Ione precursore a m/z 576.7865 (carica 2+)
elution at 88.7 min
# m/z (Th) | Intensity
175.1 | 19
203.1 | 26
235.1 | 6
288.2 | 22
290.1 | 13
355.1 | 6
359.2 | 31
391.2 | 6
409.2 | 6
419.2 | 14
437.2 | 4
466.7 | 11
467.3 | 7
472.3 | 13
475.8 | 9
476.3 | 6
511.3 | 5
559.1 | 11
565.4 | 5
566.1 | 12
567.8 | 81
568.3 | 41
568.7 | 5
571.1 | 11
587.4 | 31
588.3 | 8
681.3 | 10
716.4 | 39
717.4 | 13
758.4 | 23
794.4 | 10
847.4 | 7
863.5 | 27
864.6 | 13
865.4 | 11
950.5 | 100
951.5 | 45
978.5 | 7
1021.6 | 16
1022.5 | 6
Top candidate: MASFEDLALR
Estimated confidence: 0.99
Modifications: none; Chemical formula: C50H81N13O16S; Cleavages seen: 9 of 9; Order not fixed by the main ion series: none
Annotated peaks: 175.1 y1 or a2, 203.1 b2, 288.2 y2, 290.1 b3, 359.2 y3, 409.2 a4, 419.2 b4-H2O, 437.2 b4, 466.7 y8-H2O++, 472.3 y4, 475.8 y8++, 511.3 y9++, 566.1 b5, 567.8 p-H2O++, 587.4 y5, 588.3 y5 iso1, 681.3 b6, 716.4 y6, 717.4 y6 iso1, 794.4 b7, 847.4 b8-H2O, 863.5 y7, 864.6 y7 iso1, 865.4 b8, 950.5 y8, 951.5 y8 iso1, 978.5 b9, 1021.6 y9, 1022.5 y9 iso1

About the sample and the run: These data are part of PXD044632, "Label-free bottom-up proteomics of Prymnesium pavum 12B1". Sample species: Prymnesium parvum. Digest: trypsin. Fragmentation by CID; spectra measured on Orbitrap Fusion. MS2 resolution: low (0.5 m/z tolerance).